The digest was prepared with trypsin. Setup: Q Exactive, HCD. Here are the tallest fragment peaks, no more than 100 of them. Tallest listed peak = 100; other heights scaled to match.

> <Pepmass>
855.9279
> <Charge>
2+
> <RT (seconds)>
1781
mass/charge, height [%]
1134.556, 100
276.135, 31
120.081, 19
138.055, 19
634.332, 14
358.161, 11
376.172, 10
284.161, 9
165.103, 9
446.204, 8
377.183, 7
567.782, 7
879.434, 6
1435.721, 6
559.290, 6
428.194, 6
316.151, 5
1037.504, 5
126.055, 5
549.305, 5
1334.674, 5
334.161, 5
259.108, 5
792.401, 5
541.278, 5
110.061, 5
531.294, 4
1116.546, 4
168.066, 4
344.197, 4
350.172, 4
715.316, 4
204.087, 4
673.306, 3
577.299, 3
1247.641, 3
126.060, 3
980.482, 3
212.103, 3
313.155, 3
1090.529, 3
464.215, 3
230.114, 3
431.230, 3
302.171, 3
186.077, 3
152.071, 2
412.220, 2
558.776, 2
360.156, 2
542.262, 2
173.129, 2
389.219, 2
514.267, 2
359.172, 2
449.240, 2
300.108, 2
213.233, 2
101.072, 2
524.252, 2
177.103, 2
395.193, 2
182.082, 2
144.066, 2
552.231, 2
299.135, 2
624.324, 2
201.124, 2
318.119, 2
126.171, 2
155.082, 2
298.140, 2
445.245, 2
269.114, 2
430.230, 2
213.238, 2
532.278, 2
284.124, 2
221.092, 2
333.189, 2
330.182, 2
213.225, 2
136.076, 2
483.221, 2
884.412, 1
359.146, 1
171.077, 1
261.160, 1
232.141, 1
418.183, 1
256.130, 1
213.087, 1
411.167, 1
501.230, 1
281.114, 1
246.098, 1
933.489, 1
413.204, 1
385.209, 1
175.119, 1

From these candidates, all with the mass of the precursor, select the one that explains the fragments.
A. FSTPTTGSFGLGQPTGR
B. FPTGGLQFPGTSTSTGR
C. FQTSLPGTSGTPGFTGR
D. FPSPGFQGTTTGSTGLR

The answer is C.

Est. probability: 0.99
Assigned peaks:
m/z 101.072: Q immonium
m/z 120.081: F immonium
m/z 155.082: int(PG)
m/z 173.129: int(SL-CO)
m/z 175.119: y1
m/z 201.124: int(SL)
m/z 212.103: int(QT-H2O)
m/z 230.114: int(QT)
m/z 232.141: y2
m/z 256.130: int(PGT)
m/z 259.108: b2-NH3
m/z 276.135: b2
m/z 284.161: int(TSL-H2O)
m/z 302.171: int(TSL)
m/z 333.189: y3
m/z 359.172: b3-H2O
m/z 360.156: b3-NH3
m/z 377.183: b3
m/z 430.230: int(QTSL)
m/z 446.204: b4-H2O
m/z 464.215: b4
m/z 501.230: int(PGTSGT)
m/z 549.305: a5
m/z 558.776: y12-H2O(2+)
m/z 559.290: b5-H2O
m/z 567.782: y12(2+)
m/z 577.299: b5
m/z 624.324: y13(2+)
m/z 634.332: y6
m/z 792.401: y8
m/z 879.434: y9
m/z 980.482: y10
m/z 1037.504: y11
m/z 1116.546: y12-H2O
m/z 1134.556: y12
m/z 1247.641: y13
m/z 1334.674: y14
m/z 1435.721: y15